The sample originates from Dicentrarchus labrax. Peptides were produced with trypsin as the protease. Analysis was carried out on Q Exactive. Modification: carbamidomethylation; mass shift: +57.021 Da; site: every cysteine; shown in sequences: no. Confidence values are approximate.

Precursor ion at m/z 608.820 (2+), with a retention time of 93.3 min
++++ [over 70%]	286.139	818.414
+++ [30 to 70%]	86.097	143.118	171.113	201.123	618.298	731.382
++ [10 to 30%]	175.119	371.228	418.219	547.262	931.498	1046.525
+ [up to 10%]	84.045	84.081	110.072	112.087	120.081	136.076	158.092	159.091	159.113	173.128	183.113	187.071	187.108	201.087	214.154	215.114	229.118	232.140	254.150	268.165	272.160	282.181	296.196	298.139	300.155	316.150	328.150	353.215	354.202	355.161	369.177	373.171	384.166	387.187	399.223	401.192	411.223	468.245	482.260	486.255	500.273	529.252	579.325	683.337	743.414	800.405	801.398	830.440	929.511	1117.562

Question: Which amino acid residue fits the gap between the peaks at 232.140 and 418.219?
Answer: The residue matching the gap of 186.079 is tryptophan (W), residue mass 186.079.

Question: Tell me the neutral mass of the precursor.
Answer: By the relation M = (m/z − 1.00728) × 2, M is 1215.625 Da.

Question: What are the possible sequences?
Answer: VADISLAEWGR
Match probability: 99%

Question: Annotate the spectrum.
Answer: 84.05 (Imm-E-18), 86.10 (Imm-L/I), 112.09 (Imm-R-17), 143.12 (a2), 158.09 (y1-17), 159.09 (Imm-W), 171.11 (b2), 173.13 (int IS-28), 175.12 (y1), 183.11 (int IS-18), 187.07 (int AD), 201.09 (int AE), 201.12 (int IS), 215.11 (y2-17), 229.12 (int DI), 232.14 (y2), 254.15 (int SLA-18), 272.16 (int SLA), 286.14 (b3), 298.14 (int DIS-18), 300.16 (int ADI), 316.15 (int DIS), 371.23 (a4), 387.19 (int ADIS), 399.22 (b4), 401.19 (y3-17), 418.22 (y3), 468.25 (b5-18), 486.26 (b5), 529.25 (y4-18), 547.26 (y4), 618.30 (y5), 731.38 (y6), 800.41 (y7-18), 818.41 (y7), 931.50 (y8), 1046.53 (y9), 1117.56 (y10)